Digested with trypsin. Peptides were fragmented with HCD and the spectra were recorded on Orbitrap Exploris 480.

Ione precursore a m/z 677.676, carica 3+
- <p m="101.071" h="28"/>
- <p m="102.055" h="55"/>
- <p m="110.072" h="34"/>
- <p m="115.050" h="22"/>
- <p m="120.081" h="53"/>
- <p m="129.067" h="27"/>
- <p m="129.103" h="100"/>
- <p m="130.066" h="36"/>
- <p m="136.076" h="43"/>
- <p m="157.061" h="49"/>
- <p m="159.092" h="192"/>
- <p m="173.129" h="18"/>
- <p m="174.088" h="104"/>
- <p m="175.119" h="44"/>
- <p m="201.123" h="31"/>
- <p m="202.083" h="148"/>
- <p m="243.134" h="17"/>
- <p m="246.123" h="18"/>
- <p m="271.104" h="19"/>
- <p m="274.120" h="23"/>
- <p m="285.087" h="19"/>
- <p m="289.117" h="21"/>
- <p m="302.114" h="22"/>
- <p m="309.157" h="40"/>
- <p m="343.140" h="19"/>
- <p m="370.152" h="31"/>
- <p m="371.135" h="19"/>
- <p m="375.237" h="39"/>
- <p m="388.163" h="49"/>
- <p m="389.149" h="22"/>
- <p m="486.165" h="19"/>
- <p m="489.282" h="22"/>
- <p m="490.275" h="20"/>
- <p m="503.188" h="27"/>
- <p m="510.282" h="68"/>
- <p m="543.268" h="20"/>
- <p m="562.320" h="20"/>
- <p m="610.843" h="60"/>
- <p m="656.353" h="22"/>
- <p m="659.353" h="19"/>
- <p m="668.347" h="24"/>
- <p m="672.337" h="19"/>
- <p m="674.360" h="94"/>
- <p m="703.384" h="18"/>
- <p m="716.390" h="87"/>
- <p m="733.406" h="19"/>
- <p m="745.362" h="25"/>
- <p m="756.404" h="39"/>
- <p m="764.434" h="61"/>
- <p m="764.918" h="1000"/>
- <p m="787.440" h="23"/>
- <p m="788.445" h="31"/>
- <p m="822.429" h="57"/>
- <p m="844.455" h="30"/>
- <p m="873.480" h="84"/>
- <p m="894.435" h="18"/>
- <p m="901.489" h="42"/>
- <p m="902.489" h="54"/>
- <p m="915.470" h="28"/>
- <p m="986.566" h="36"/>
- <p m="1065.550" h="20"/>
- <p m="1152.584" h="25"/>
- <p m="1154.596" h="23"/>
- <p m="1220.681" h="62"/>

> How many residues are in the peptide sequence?
Number of residues: 18.

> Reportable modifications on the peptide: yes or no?
Yes. Mods: deamidation on N13.

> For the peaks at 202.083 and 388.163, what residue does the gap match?
That is a gap of 186.080, so it matches tryptophan (W) (residue mass 186.079).

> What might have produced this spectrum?
  NSWDPPNPHIGIN[Deamidated]VNSIR (confidence 0.90)
  NSWDPPNPHIGINVN[Deamidated]SIR (confidence 0.05)
The site of the modification is ambiguous.

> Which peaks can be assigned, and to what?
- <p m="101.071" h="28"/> none
- <p m="102.055" h="55"/> none
- <p m="110.072" h="34"/> Imm-H
- <p m="115.050" h="22"/> none
- <p m="120.081" h="53"/> none
- <p m="129.067" h="27"/> none
- <p m="129.103" h="100"/> none
- <p m="130.066" h="36"/> none
- <p m="136.076" h="43"/> none
- <p m="157.061" h="49"/> none
- <p m="159.092" h="192"/> Imm-W
- <p m="173.129" h="18"/> SI-CO internal
- <p m="174.088" h="104"/> a2
- <p m="175.119" h="44"/> y1
- <p m="201.123" h="31"/> SI internal
- <p m="202.083" h="148"/> b2
- <p m="243.134" h="17"/> none
- <p m="246.123" h="18"/> SW-CO internal
- <p m="271.104" h="19"/> none
- <p m="274.120" h="23"/> SW internal
- <p m="285.087" h="19"/> none
- <p m="289.117" h="21"/> none
- <p m="302.114" h="22"/> WD internal
- <p m="309.157" h="40"/> PPN internal
- <p m="343.140" h="19"/> none
- <p m="370.152" h="31"/> b3-H2O
- <p m="371.135" h="19"/> b3-NH3
- <p m="375.237" h="39"/> y3
- <p m="388.163" h="49"/> b3
- <p m="389.149" h="22"/> SWD internal
- <p m="486.165" h="19"/> b4-NH3
- <p m="489.282" h="22"/> y4
- <p m="490.275" h="20"/> none
- <p m="503.188" h="27"/> b4
- <p m="510.282" h="68"/> none
- <p m="543.268" h="20"/> PPNPH internal
- <p m="562.320" h="20"/> y10 2+
- <p m="610.843" h="60"/> y11 2+
- <p m="656.353" h="22"/> PPNPHI internal
- <p m="659.353" h="19"/> y12-NH3 2+
- <p m="668.347" h="24"/> none
- <p m="672.337" h="19"/> none
- <p m="674.360" h="94"/> none
- <p m="703.384" h="18"/> none
- <p m="716.390" h="87"/> y13 2+
- <p m="733.406" h="19"/> none
- <p m="745.362" h="25"/> none
- <p m="756.404" h="39"/> y14-NH3 2+
- <p m="764.434" h="61"/> none
- <p m="764.918" h="1000"/> y14 2+
- <p m="787.440" h="23"/> none
- <p m="788.445" h="31"/> none
- <p m="822.429" h="57"/> y15 2+
- <p m="844.455" h="30"/> none
- <p m="873.480" h="84"/> y8
- <p m="894.435" h="18"/> none
- <p m="901.489" h="42"/> none
- <p m="902.489" h="54"/> none
- <p m="915.470" h="28"/> y16 2+
- <p m="986.566" h="36"/> y9
- <p m="1065.550" h="20"/> none
- <p m="1152.584" h="25"/> none
- <p m="1154.596" h="23"/> none
- <p m="1220.681" h="62"/> y11

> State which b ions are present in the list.
b2, b3 and b4.

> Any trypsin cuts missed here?
Zero.

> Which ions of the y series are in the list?
y1, y3, y4, y8, y9, y10, y11, y13, y14, y15 and y16.